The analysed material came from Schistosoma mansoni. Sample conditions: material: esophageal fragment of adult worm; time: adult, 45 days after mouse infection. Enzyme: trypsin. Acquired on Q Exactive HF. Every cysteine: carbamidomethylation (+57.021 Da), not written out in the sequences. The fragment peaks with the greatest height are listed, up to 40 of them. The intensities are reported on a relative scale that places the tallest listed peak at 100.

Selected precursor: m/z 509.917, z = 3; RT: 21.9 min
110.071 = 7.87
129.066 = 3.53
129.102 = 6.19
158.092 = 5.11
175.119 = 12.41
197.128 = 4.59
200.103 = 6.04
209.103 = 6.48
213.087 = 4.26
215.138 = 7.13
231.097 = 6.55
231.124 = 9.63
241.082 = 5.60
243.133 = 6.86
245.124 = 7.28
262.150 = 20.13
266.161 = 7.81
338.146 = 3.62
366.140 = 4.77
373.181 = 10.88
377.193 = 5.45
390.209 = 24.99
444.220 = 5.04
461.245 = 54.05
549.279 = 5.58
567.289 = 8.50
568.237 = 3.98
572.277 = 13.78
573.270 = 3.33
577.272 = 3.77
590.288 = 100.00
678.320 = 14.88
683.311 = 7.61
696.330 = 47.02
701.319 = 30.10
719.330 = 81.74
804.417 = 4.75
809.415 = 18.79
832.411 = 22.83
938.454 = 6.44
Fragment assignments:
- 175.119: y1
- 262.150: y2
- 390.209: y3
- 461.245: y4
- 231.124: y4++
- 590.288: y5
- 719.330: y6
- 832.411: y7
- 266.161: b2
- 567.289: b5
- 696.330: b6
- 809.415: b7
- 938.454: b8
- 158.092: y1-NH3
- 245.124: y2-NH3
- 373.181: y3-NH3
- 444.220: y4-NH3
- 572.277: y5-H2O
- 701.319: y6-H2O
- 549.279: b5-H2O
- 678.320: b6-H2O
- 200.103: internal AQ
- 209.103: internal HA
- 213.087: internal ET-H2O
- 215.138: internal EL-CO
- 231.097: internal ET
- 243.133: internal EL
- 338.146: internal HAE
- 110.071: imm H
Sequences that fit:
* KHAETELEEAQSR, probability 99%
Mods: none | Monoisotopic mass: 1526.7325 Da | Matched intensity: 91% | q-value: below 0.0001 | Neutral mass: 1526.729 Da